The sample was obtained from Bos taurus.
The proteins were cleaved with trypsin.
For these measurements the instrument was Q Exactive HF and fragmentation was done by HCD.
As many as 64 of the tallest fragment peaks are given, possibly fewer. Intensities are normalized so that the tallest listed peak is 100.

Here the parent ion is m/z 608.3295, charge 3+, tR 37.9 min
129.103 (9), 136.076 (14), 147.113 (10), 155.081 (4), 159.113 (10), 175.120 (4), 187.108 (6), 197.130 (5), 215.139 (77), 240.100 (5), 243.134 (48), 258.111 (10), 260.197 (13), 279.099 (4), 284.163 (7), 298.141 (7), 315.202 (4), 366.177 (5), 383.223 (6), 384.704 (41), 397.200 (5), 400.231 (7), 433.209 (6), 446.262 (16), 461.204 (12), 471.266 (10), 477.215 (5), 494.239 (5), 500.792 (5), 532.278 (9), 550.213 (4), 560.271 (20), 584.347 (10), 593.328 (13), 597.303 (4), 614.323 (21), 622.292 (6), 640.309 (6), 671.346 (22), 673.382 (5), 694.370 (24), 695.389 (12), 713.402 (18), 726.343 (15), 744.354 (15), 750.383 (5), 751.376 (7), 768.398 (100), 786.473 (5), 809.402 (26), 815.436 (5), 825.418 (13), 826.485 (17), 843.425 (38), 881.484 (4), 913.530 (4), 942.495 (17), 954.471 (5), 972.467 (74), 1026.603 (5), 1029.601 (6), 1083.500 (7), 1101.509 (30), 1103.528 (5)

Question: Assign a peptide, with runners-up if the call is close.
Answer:
  VPEAYPSVVIPGPNQQK - 99%

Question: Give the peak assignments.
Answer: y1-18 (129.103), immonium Y (136.076), y1 (147.113), b2 (197.130), int(PEA) (298.141), int(PGPN) (366.177), y7(2+) (384.704), int(PEAY) (461.204), int(PGPNQ) (494.239), a5 (532.278), b5 (560.271), y5-17 (597.303), y5 (614.323), int(PGPNQQ) (622.292), y6 (671.346), b7-18 (726.343), b7 (744.354), y7-17 (751.376), y7 (768.398), a8 (815.436), b8-18 (825.418), b8 (843.425), y8 (881.484), b9 (942.495)
Further peaks fit a co-eluting peptide: IEYDTFGELK, 2+, precursor 607.80. Ions: b2 (243.134), y2 (260.197), y4 (446.262), y5 (593.328), y7 (809.402), y8 (972.467), y9 (1101.509)